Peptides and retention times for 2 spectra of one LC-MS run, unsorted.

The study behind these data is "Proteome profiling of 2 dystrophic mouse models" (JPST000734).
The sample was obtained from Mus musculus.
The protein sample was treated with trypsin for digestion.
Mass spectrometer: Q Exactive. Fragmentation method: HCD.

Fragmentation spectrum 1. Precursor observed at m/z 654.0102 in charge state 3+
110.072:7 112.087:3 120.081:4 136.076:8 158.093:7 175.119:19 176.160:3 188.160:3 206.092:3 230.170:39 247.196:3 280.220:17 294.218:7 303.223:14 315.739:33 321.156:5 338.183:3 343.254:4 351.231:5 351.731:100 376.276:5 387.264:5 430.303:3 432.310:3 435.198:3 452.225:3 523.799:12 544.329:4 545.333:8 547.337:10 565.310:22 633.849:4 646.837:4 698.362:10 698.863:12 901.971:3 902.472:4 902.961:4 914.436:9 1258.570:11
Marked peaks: y1 at 175.119, y2 at 338.183, y3 at 452.225, y4 at 565.310, y7 at 914.436, y10 at 1258.570, b1++ at 294.218, b2++ at 351.731, b5++ at 523.799, b8++ at 698.362, y1-NH3 at 158.093, y2-NH3 at 321.156, y3-NH3 at 435.198, immonium R-NH3 at 112.087, immonium F at 120.081, immonium Y at 136.076, whole tag at 230.170, b8++ M+1 at 698.863
Proposed peptides:
* [+229.1629]-K[+229.1629]N[+0.9840]TQDFSDINYR | secure, 99%
Recorded at 36.8 min

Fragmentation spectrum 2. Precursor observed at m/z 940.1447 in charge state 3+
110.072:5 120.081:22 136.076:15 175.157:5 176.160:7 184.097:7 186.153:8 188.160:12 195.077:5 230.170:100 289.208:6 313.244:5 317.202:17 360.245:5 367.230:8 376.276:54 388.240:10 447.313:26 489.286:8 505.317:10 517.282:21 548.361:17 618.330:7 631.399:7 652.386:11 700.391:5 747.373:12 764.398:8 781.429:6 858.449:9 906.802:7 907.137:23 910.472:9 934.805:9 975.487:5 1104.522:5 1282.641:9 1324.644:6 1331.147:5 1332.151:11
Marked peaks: y1 at 376.276, y2 at 505.317, y3 at 652.386, y4 at 781.429, y5 at 910.472, b1 at 317.202, b2 at 388.240, b3 at 517.282, b4 at 618.330, b5 at 747.373, b6 at 975.487, b7 at 1104.522, y4-NH3 at 764.398, a1 at 289.208, a2 at 360.245, a3 at 489.286, immonium F at 120.081, whole tag at 230.170
Proposed peptides:
* [+229.1629]-SAETEK[+100.0160]EMANMK[+229.1629]EEFEK[+229.1629] | probable, 90%
Recorded at 49.1 min